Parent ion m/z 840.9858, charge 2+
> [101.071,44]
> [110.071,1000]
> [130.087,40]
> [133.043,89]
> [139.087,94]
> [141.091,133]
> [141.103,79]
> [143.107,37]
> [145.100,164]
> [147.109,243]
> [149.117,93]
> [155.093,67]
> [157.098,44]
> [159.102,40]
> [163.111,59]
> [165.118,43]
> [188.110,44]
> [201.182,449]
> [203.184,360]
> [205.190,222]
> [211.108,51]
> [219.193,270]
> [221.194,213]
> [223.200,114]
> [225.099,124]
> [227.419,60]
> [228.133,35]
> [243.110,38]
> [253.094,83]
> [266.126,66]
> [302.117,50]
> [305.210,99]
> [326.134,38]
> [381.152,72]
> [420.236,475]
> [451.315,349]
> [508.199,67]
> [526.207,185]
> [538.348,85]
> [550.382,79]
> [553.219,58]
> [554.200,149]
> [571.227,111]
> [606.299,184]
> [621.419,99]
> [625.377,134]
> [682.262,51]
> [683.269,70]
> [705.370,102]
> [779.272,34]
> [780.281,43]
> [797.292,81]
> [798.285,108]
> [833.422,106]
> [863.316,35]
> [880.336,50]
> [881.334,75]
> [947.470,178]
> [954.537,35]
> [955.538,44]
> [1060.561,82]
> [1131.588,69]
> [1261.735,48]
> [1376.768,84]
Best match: (+304.21)-N(+0.98)GEVQNLAVK(+304.21)
Probability: 99%
Theoretical neutral mass: 1679.9668 Da | Error: -5.8 ppm | Intensity explained: 24% | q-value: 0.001 | Neutral mass: 1679.957 Da
Peak identities:
y1: 451.315
y2: 550.382
y3: 621.419
y9: 1261.735
b1: 420.236
b3: 606.299
b4: 705.370
b5: 833.422
b6: 947.470
b7: 1060.561
b8: 1131.588
Imm-Q: 101.071
whole tag: 305.210

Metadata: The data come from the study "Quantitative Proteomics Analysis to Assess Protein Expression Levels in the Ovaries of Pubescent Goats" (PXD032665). The sample originates from Capra hircus. Protein cleavage by trypsin. MS used: Q Exactive HF.